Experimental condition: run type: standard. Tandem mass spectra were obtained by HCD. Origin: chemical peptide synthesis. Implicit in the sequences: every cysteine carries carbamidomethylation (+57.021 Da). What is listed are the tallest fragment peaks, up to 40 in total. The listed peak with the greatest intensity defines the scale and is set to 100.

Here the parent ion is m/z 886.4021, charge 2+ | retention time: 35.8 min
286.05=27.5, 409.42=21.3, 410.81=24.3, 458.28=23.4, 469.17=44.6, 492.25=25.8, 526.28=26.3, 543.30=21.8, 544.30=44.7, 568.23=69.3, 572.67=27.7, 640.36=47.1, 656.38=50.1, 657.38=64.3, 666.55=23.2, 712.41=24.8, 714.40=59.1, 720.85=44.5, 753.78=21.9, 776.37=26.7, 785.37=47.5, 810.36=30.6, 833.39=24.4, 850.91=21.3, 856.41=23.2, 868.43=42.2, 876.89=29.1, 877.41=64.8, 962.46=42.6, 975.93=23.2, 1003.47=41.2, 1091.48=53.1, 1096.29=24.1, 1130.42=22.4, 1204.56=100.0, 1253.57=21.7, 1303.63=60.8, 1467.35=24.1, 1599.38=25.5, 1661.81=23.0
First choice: SDEHVLEELETEGER [0.99]
Modified residues: none | Calculated monoisotopic mass: 1770.7908 Da | Error: -0.7 ppm | Matched intensity: 42% | Cleavages seen: 7 of 14 | Measured neutral mass: 1770.790 Da | Order taken from the database: S1-D2, L9-R15
Assignments: 469.17 [b4], 568.23 [b5], 720.85 [y12++], 776.37 [y13-H2O++], 785.37 [y13++], 810.36 [b7], 833.39 [y7], 877.41 [p-H2O++], 962.46 [y8], 1091.48 [y9], 1204.56 [y10], 1303.63 [y11]